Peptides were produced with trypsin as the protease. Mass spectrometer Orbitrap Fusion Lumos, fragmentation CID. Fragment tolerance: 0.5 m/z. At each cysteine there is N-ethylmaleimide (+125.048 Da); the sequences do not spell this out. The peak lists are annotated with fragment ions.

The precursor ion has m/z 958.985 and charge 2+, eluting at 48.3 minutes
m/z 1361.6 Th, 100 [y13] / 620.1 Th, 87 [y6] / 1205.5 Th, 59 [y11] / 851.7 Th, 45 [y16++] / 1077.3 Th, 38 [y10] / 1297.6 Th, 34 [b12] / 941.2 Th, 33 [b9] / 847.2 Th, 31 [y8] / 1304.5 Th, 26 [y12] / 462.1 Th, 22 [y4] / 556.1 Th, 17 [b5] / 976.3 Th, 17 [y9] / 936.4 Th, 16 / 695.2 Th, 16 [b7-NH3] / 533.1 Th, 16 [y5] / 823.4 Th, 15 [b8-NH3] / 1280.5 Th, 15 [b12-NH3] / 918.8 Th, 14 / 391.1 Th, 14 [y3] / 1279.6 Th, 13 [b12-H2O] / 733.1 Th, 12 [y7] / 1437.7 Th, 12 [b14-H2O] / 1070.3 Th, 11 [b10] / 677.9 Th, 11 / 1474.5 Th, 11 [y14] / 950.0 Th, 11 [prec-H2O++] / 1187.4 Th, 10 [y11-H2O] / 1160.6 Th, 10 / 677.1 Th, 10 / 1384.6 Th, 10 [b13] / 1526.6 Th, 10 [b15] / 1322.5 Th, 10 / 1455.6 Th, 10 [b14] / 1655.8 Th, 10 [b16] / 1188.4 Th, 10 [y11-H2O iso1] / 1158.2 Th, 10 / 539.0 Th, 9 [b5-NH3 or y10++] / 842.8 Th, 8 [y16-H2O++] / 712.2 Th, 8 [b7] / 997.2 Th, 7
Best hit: TINNLGVQTENLSAAESR
Estimated confidence: firm
Mods: none
Monoisotopic mass: 1915.9599 Da
Intensity explained: 89%
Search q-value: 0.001
Peptide ends: one end was not made by the enzyme
Residues whose order the peaks leave open: T1-I2, S17-R18